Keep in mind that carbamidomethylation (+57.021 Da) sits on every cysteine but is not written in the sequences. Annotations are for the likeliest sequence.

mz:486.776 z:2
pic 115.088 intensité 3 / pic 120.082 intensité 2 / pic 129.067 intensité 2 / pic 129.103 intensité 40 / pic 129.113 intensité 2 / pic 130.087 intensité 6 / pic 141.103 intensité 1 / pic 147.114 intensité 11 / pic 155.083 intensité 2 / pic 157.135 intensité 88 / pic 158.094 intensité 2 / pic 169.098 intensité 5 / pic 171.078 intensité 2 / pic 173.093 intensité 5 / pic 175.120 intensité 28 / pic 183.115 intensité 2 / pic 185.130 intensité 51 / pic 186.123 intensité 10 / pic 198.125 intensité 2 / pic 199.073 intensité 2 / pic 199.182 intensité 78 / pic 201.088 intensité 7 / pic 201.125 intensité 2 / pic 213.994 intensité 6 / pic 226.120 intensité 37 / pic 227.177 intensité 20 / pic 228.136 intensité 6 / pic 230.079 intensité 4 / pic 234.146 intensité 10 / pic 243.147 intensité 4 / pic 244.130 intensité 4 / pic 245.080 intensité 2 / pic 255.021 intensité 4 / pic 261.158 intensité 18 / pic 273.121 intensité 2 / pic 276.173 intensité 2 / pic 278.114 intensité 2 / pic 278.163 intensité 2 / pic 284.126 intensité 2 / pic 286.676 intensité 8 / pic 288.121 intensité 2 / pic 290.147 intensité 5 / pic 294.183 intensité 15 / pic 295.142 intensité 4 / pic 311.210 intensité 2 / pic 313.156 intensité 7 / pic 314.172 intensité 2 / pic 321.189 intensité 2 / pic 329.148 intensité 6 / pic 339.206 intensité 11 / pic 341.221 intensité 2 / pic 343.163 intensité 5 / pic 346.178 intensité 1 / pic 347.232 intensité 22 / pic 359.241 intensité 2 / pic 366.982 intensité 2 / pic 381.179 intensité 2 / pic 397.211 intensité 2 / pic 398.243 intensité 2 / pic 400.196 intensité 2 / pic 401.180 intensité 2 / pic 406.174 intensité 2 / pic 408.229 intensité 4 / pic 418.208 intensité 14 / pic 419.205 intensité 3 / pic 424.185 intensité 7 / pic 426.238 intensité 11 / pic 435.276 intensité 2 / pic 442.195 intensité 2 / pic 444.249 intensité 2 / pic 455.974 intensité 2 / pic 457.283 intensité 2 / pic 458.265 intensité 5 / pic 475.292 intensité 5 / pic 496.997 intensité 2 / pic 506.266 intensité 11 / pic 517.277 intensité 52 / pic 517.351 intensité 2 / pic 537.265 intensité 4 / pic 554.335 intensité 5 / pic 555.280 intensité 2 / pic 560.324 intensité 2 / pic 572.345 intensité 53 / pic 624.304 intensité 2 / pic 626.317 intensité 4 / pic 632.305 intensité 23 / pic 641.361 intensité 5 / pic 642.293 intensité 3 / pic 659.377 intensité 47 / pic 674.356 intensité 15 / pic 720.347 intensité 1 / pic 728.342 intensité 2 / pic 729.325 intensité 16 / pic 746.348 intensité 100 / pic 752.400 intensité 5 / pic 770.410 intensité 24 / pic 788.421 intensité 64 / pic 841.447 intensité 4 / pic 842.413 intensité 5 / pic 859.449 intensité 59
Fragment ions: 129.103 y1-H2O+, 130.087 y1-NH3+, 147.114 y1+, 157.135 a2+, 173.093 int(AE-CO), 183.115 int(LS-H2O), 185.130 b2+, 198.125 int(PQ-CO), 201.088 int(AE), 201.125 int(LS), 226.120 int(PQ), 234.146 y2+, 278.163 y5-NH3++, 286.676 y5++, 288.121 int(AES), 314.172 b3+, 321.189 y6-H2O++, 339.206 int(PQL), 347.232 y3+, 426.238 int(SPQL), 442.195 int(ESPQ), 457.283 y4-H2O+, 458.265 y4-NH3+, 475.292 y4+, 554.335 y5-H2O+, 572.345 y5+, 626.317 b6+, 641.361 y6-H2O+, 659.377 y6+, 770.410 y7-H2O+, 788.421 y7+, 841.447 y8-H2O+
Candidate: LAESPQLSK
Certainty: 0.99
Close rivals: none found
Molecular formula: C42H73N11O15
Calculated mass: 971.5288 Da
Intensity explained: 47%
Cleavages seen: 7 of 8
Protein match: Coiled-coil domain-containing protein 102A (CCDC102A, Q96A19)
Position in protein: 9-17
Organism: Homo sapiens
Precursor neutral mass: 971.537 Da
Order taken from the database: L1-A2

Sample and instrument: The sample is from Homo sapiens. Peptides were generated by digestion with trypsin. Fragmentation | HCD.